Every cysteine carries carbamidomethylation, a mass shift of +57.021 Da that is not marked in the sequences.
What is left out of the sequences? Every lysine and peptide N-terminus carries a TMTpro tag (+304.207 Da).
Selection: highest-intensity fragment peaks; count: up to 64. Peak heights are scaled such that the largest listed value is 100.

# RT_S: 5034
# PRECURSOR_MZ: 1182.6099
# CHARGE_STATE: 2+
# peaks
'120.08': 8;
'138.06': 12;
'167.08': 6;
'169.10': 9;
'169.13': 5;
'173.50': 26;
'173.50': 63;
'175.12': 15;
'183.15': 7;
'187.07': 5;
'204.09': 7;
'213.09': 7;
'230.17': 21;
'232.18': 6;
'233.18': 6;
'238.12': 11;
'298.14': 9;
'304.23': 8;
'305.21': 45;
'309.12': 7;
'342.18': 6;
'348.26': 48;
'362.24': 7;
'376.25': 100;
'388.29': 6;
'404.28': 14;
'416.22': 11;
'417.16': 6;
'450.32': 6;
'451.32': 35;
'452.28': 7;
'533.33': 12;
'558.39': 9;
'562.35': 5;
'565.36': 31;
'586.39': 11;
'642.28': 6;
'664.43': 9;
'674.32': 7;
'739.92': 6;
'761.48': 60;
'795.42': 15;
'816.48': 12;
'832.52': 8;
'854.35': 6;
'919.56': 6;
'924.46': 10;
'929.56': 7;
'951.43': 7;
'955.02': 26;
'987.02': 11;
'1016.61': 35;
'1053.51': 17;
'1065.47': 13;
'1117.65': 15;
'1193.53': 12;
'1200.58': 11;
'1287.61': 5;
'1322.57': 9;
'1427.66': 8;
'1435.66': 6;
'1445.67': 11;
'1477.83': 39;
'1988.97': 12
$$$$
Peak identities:
175.12: y1+
305.21: intact tag
342.18: y3-NH3+
348.26: a1+
376.25: b1+
416.22: y4+
558.39: a3+
586.39: b3+
674.32: y7+
816.48: b5+
929.56: b6+
951.43: y10+
1065.47: y11+
1193.53: y12+
1322.57: y13+
1435.66: y14+
1988.97: y19+
Putative peptide: APITELLEQNGGYGNSGPSR
How sure: 99%
Mods: only the fixed ones | Molecular formula: C95[13C]7H163N27[15N]2O35 | Mass error: +0.4 ppm | Explained intensity: 34% | Protein match: Cyclin-G-associated kinase (Gak, P97874) | Protein positions: 326-345

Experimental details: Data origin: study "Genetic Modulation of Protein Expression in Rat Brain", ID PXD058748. Species of origin: Rattus norvegicus. Recorded for this sample: material: whole brain. Digestion protease: trypsin. Instrument: Orbitrap Fusion, HCD.